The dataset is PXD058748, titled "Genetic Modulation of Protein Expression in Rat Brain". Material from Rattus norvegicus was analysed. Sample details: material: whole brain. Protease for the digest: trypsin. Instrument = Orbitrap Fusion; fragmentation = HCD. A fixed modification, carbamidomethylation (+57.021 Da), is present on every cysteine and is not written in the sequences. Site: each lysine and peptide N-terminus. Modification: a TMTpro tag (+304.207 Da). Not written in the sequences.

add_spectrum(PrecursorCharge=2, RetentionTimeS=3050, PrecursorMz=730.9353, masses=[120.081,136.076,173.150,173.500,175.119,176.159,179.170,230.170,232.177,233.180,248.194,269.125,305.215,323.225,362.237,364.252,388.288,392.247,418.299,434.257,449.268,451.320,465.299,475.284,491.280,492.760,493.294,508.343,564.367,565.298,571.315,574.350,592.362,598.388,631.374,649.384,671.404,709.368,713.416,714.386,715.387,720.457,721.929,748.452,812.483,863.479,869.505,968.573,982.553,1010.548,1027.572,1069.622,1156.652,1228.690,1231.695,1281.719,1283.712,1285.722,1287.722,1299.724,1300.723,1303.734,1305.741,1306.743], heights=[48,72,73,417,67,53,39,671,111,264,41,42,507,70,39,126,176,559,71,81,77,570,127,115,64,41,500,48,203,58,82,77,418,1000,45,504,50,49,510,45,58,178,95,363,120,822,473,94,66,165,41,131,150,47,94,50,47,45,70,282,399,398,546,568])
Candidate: STVGVDFK
Posterior probability: 0.99
Formula: C54[13C]14H111N11[15N]4O19; Error: +2.0 ppm; Cleavages seen: 7 of 7; Protein match: Ras-related protein Rab-12 (Rab12, P35284); Protein positions: 72-79; Protein's organism: Rattus norvegicus; Neutral mass: 1459.856 Da
Fragment ions: 120.081: imm(F), 305.215: tag ion, 364.252: a(1), 392.247: b(1), 451.320: y(1), 465.299: a(2), 475.284: b(2)-H2O, 493.294: b(2), 564.367: a(3), 574.350: b(3)-H2O, 592.362: b(3), 598.388: y(2), 631.374: b(4)-H2O, 649.384: b(4), 713.416: y(3), 720.457: a(5), 721.929: precursor-H2O^2, 748.452: b(5), 812.483: y(4), 863.479: b(6), 869.505: y(5), 968.573: y(6), 982.553: a(7), 1010.548: b(7), 1069.622: y(7)